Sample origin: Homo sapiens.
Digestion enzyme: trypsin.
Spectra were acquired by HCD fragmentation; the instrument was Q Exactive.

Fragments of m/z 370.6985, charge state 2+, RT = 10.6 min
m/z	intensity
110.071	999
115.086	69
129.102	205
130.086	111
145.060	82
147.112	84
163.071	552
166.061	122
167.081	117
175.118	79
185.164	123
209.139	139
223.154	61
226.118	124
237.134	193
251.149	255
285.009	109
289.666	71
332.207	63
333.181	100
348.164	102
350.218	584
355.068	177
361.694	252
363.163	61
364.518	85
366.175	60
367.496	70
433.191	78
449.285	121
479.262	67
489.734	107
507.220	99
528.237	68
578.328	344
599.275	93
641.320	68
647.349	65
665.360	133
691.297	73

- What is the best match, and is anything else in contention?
    VIHVESG: 0.99

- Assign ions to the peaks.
  163.071 -> y2 +SG, 528.237 -> y5 +HVE, 641.320 -> y6 +I, 350.218 -> b3 +VIH, 449.285 -> b4 +V, 578.328 -> b5 +E, 289.666 -> b5^2, 665.360 -> b6 +S, 333.181 -> b6^2, 145.060 -> y2-18, 332.207 -> b3-18, 647.349 -> b6-18, 185.164 -> a2, 361.694 -> parent-18^2, 209.139 -> int(HV-28), 223.154 -> int(IH-28), 237.134 -> int(HV), 251.149 -> int(IH), 348.164 -> int(HVE-18), 366.175 -> int(HVE), 479.262 -> int(IHVE), 110.071 -> immonium H

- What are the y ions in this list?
  y2, y5 and y6.